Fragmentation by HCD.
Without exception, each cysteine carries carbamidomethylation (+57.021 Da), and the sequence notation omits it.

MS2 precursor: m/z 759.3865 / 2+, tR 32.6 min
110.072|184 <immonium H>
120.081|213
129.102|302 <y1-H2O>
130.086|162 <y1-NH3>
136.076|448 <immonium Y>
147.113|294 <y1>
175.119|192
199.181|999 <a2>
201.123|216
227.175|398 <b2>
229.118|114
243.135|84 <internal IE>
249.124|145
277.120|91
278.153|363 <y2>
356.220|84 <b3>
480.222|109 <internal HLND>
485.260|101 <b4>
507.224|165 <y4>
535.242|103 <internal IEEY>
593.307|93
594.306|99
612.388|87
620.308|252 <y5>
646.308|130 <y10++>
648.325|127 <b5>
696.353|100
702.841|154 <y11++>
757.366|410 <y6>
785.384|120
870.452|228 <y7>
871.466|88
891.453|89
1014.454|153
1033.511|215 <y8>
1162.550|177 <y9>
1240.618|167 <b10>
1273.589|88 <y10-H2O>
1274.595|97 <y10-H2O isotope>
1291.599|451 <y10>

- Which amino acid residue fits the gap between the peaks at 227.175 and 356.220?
  The interval measures 129.045 and matches glutamate (E), residue mass 129.043.

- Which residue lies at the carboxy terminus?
  K, that is, lysine.

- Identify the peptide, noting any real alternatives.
  IIEEYLHLNDMK [99%]

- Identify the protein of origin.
  Eukaryotic translation initiation factor 4 gamma 1 (EIF4G1, Q04637), residues 1249 to 1260.

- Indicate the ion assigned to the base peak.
  You are looking at a2 at m/z 199.181, which corresponds to the first 2 residues (II), charge 1+, minus CO.